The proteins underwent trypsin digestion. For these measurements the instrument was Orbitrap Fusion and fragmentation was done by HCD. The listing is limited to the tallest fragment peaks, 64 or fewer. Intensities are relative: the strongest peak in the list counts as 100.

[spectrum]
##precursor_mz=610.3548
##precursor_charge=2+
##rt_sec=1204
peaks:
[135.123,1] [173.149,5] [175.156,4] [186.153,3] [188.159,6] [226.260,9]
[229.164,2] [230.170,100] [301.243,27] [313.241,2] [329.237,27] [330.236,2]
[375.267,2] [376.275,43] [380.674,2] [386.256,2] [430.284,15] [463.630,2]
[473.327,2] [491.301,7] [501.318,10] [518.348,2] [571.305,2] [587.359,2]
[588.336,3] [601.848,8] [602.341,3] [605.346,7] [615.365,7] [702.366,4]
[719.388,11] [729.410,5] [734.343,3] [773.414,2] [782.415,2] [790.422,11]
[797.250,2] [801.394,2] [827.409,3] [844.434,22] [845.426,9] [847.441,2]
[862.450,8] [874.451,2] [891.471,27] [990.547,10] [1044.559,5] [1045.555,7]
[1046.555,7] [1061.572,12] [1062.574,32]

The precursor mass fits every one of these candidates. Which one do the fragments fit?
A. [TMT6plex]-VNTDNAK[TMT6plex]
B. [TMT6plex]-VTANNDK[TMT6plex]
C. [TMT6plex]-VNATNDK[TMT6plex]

B ([TMT6plex]-VTANNDK[TMT6plex]). Matched b and y ions per candidate: 5 for A, 12 for B and 8 for C.

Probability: 99%
Identified fragments:
mz,ion
230.17,cleaved tag
301.24,a1
329.24,b1
376.28,y1
430.28,b2
473.33,a3
491.30,y2
501.32,b3
605.35,y3
615.37,b4
702.37,y4-17
719.39,y4
729.41,b5
790.42,y5
827.41,b6-17
844.43,b6
874.45,y6-17
891.47,y6